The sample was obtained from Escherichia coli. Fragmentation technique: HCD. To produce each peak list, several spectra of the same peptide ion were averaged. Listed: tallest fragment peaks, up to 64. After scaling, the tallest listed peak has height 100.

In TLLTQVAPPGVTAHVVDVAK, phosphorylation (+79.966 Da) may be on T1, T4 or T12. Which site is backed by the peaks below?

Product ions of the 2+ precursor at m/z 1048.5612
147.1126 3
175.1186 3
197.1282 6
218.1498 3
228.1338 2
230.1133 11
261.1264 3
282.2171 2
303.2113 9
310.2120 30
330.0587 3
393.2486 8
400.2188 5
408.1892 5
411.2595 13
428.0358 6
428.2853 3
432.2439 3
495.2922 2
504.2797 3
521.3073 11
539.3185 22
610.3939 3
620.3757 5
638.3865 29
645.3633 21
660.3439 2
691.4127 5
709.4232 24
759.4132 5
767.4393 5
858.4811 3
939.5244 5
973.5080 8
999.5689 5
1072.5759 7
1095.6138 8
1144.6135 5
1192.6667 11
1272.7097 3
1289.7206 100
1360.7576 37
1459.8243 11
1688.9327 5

T1 bears the modification, and the peptide is T[Phospho]LLTQVAPPGVTAHVVDVAK. It is T1, and not T4, that fits b3 at 408.1892 and y17 at 1688.9327. Looking at y13(2+) at 645.3633, y13 at 1289.7206 and y14 at 1360.7576, the match is with T1, not with T12.

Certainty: almost certain
Annotated peaks: 1289.72 (y13), 1360.76 (y14), 310.21 (b3-98), 638.39 (b6-98), 709.42 (b7-98), 539.32 (b5-98), 645.36 (y13(2+)), 411.26 (b4-98), 1192.67 (y12), 230.11 (internal-TQ), 1459.82 (y15), 1095.61 (y11), 197.13 (b2-98), 1688.93 (y17), 999.57 (precursor-98(2+)), 400.22 (internal-TQVA), 767.44 (y7), 408.19 (b3), 939.52 (y9), 218.15 (y2), 432.24 (y4), 147.11 (y1), 228.13 (internal-QV)